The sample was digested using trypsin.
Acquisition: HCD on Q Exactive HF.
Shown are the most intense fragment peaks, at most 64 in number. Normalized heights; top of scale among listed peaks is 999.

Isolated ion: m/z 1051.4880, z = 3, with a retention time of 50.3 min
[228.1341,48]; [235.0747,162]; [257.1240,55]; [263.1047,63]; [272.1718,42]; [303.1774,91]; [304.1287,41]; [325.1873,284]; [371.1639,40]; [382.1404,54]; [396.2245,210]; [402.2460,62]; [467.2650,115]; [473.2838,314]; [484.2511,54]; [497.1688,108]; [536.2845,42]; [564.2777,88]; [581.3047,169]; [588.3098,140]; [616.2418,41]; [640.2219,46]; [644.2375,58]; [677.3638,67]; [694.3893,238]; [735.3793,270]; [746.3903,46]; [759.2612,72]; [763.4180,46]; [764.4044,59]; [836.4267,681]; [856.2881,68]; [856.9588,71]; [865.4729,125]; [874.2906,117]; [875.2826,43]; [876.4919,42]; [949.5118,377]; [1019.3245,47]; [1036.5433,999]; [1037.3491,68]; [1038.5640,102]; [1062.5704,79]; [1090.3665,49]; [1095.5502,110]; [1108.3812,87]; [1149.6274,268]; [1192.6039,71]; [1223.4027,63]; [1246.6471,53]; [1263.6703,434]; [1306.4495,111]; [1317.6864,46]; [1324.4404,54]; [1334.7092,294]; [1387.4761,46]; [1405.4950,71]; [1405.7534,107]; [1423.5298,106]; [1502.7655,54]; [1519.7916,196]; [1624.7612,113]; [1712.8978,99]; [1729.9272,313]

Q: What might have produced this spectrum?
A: {"SM(+15.99)FDFDDYADTVPINAANLSITFDAVQR": "99%"}

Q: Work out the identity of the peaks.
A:
mz,ion
228.1341,internal-IN
235.0747,b2
257.1240,internal-NAA
263.1047,internal-FD
303.1774,y2
325.1873,internal-PIN
382.1404,b3
396.2245,internal-PINA
402.2460,y3
467.2650,internal-PINAA
473.2838,y4
497.1688,b4
581.3047,internal-PINAAN
588.3098,y5
616.2418,a5
644.2375,b5
735.3793,y6
759.2612,b6
836.4267,y7
856.2881,b7-H2O
856.9588,y16-NH3²⁺
865.4729,y16²⁺
874.2906,b7
949.5118,y8
1036.5433,y9
1037.3491,b8
1108.3812,b9
1149.6274,y10
1246.6471,y11-NH3
1263.6703,y11
1306.4495,b11-H2O
1317.6864,y12-NH3
1334.7092,y12
1405.7534,y13
1423.5298,b12
1502.7655,y14-NH3
1519.7916,y14
1712.8978,y16-NH3
1729.9272,y16

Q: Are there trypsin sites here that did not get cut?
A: None present.

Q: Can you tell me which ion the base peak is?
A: It is y9 at m/z 1036.5433: the last 9 residues (SITFDAVQR), charge 1+.

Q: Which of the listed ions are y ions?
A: y2, y3, y4, y5, y6, y7, y8, y9, y10, y11, y12, y13, y14 and y16.

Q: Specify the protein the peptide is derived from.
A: Aminotransferase class V domain-containing protein (pdam_00012627, A0A3M6UCN8, Pocillopora damicornis), residues 61 to 88.